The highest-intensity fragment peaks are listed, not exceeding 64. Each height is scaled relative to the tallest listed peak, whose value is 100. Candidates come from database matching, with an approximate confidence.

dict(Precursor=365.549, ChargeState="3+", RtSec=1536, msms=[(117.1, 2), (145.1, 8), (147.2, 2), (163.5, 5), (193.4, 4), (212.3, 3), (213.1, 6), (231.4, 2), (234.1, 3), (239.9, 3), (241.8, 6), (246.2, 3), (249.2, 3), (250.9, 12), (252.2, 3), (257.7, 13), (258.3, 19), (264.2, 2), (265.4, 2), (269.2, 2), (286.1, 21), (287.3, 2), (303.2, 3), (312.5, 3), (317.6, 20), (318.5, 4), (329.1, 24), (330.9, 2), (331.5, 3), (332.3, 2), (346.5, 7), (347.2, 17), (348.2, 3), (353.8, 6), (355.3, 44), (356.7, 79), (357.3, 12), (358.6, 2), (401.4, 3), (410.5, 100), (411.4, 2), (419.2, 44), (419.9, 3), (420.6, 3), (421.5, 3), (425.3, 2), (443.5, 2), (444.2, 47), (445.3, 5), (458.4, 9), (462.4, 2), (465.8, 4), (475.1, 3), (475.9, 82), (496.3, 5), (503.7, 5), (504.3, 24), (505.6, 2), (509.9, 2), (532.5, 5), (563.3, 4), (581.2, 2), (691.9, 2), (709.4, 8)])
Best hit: SGLQGGVHIVK
Confidence: 99%
Runners-up: none found
Elemental formula: C48H83N15O14
Theoretical neutral mass: 1093.6244 Da
Intensity explained: 35%
Bonds covered: 8 of 10
Protein match: Succinate--CoA ligase [ADP-forming] subunit beta, mitochondrial (Os02g0621700, Q6K9N6)
Protein's organism: Oryza sativa
Measured neutral mass: 1093.625 Da
Order taken from the database: H8-I9
Explained peaks: 117.1 = a2; 145.1 = b2; 147.2 = y1; 246.2 = y2; 250.9 = b6²⁺; 258.3 = b3; 355.3 = y7²⁺; 419.2 = y8²⁺; 475.9 = y9²⁺; 496.3 = y4; 504.3 = y10²⁺; 709.4 = y7

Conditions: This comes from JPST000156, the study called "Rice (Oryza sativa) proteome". The sample was obtained from Oryza sativa. Proteolytic enzyme: trypsin. Instrument = LTQ Orbitrap; fragmentation = CID. Low-resolution MS/MS; allow 0.5 m/z on fragment masses.